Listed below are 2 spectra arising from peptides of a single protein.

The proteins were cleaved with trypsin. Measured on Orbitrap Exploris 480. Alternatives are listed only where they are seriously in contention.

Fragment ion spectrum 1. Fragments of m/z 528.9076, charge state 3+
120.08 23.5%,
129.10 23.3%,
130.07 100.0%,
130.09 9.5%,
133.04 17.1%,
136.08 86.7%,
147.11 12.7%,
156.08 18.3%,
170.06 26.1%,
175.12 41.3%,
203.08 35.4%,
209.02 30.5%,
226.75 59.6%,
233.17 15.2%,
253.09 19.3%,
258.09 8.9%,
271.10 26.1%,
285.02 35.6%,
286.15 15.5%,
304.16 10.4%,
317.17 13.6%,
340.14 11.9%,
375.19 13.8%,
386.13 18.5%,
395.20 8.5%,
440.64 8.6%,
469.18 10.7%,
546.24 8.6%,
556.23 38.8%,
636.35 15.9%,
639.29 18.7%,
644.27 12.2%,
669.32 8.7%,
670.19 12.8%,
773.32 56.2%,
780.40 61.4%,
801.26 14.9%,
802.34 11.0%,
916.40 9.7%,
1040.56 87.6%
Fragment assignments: 271.10 = y2, 386.13 = y3, 556.23 = y5, 669.32 = y6, 203.08 = b2, 340.14 = b3, 469.18 = b4, 639.29 = b6, 802.34 = b7, 916.40 = b8, 253.09 = y2-H2O, 136.08 = Imm-Y
Sequence: MAHELGYNLGIDHD
Match probability: 99%
Competing matches: none in contention

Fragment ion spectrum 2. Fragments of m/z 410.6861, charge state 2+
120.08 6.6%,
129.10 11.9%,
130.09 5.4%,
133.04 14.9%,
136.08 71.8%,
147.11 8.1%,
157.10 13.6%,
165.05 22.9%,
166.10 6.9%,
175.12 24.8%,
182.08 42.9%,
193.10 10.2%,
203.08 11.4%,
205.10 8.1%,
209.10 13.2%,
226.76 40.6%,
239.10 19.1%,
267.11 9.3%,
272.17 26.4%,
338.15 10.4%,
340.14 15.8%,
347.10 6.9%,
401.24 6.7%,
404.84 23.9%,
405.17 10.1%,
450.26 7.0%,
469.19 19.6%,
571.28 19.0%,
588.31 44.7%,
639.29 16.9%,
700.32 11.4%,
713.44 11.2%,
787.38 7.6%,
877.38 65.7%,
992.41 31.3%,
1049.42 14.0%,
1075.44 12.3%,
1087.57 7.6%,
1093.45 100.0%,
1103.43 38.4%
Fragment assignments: 182.08 = y1, 239.10 = y2, 203.08 = b2, 340.14 = b3, 469.19 = b4, 639.29 = b6, 338.15 = int AHE, 136.08 = Imm-Y
Sequence: MAHELGY
Match probability: 95%
Competing matches: none in contention

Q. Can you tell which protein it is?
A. BATXSVMPII5 (A0A1L8D675, Bothrops atrox).

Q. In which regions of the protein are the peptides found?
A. MAHELGY (328-334), MAHELGYNLGIDHD (328-341).

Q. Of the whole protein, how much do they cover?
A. Covered residues: 14/483 (3%).